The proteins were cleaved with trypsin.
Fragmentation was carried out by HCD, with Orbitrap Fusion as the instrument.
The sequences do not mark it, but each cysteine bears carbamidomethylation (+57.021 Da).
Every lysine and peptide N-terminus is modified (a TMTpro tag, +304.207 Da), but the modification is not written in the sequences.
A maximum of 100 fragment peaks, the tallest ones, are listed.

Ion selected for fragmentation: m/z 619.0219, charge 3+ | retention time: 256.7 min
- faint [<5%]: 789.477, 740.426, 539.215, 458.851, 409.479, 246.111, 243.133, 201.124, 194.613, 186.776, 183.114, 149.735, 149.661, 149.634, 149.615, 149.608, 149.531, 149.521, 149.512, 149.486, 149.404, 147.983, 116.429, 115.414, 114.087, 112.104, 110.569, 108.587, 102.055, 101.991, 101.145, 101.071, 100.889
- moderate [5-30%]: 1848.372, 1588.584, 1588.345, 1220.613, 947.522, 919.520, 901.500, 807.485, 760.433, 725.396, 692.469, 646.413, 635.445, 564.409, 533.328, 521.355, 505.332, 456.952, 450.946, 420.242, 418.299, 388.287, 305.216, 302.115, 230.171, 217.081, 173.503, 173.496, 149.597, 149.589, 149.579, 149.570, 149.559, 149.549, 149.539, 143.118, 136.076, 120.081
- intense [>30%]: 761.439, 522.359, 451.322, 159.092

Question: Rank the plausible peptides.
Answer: DLIDWTDGIAK [almost certain, 99%]

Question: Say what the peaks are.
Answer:
159.092,imm(W)
217.081,int(TD)
302.115,int(DW)
305.216,cleaved tag
420.242,b1
451.322,y1
505.332,a2
522.359,y2
533.328,b2
635.445,y3
646.413,b3
692.469,y4
761.439,b4
789.477,y5-18
807.485,y5
919.520,a5
947.522,b5
1220.613,b8